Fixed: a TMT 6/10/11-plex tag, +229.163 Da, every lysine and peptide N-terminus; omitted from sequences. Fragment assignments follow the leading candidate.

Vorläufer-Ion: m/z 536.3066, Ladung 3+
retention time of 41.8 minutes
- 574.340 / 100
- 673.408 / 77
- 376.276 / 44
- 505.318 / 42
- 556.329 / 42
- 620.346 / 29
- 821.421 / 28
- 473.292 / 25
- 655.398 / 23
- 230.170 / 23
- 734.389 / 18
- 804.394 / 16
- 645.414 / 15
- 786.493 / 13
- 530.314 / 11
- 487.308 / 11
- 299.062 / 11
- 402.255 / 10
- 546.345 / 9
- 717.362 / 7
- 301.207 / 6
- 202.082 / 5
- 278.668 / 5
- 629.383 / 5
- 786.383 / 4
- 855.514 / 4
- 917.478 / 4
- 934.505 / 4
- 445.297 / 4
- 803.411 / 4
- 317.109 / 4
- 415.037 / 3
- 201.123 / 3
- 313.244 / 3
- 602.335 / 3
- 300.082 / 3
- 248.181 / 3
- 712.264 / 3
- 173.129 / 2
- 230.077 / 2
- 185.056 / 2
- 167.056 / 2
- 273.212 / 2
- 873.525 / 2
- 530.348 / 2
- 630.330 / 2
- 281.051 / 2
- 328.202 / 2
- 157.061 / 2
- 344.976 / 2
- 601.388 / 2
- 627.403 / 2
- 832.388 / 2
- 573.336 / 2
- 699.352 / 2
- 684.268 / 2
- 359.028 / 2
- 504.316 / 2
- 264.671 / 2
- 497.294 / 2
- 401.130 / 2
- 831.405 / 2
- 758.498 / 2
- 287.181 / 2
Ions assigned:
173.129,internal TV-CO
201.123,internal TV
202.082,internal SN
230.077,internal ND
230.170,cleaved tag
273.212,a1
301.207,b1
317.109,internal SND
376.276,y1
402.255,b2
445.297,a3
473.292,b3
487.308,y2-H2O
505.318,y2
546.345,a4
556.329,b4-H2O
574.340,b4
602.335,y3-H2O
620.346,y3
645.414,a5
655.398,b5-H2O
673.408,b5
717.362,y4-NH3
734.389,y4
758.498,a6
786.493,b6
803.411,y5-H2O
804.394,y5-NH3
821.421,y5
855.514,b7-H2O
873.525,b7
917.478,y6-NH3
934.505,y6
Sequence: ATATVLSNDEK
ID confidence: almost certain
PTMs: only the fixed ones; Elemental formula: C63[13C]8H121N15[15N]2O24; Calculated monoisotopic mass: 1605.8979 Da; Error: +0.0 ppm; Cleavages seen: 10 of 10; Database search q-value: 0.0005; Order taken from the database: none

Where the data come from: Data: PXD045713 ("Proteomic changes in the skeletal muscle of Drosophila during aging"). The biological material was derived from Drosophila melanogaster. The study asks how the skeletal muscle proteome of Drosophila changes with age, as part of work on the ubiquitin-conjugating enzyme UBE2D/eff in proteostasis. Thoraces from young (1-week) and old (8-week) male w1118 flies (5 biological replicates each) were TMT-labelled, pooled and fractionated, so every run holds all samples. Proteolysis was carried out with trypsin. Fragmentation by HCD; spectra measured on Orbitrap Fusion.